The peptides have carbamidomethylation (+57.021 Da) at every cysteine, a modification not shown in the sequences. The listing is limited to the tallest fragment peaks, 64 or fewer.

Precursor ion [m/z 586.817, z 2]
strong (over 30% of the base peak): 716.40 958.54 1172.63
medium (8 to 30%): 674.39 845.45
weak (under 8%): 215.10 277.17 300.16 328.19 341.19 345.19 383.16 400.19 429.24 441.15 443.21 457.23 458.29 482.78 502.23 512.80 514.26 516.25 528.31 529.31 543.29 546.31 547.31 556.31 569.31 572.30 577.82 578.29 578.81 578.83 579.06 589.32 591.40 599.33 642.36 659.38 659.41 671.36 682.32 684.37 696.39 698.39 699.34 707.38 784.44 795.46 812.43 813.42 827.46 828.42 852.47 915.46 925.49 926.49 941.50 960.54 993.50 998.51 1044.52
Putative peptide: DVLEGIRNEK
P(correct): 99%
Mods: none; Formula: C49H85N15O18; Share of listed intensity explained: 73%; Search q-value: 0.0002; Protein: ATP synthase subunit alpha (atpA, Q57B86); Protein positions: 478-487; Stretches of unproven order: R7-K10
Peak assignments:
b2: 215.10
LEG internal: 300.16
b3: 328.19
RNE internal: 400.19
b4: 457.23
b5: 514.26
y9++: 529.31
y4: 546.31
precursor-H2O++: 577.82
y5-NH3: 642.36
y5: 659.38
y6-H2O: 698.39
y6: 716.40
y7-NH3: 828.42
y7: 845.45
y8-NH3: 941.50
y8: 958.54
precursor: 1172.63

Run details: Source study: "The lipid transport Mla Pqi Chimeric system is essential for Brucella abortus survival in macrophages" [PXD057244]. The biological material was derived from Brucella abortus. Sample conditions: material: cell lysate; extract: Strep-tag affinity pull-down of MpcA (MagStrep XT beads). For digestion, trypsin was used. Spectrometer: timsTOF Pro.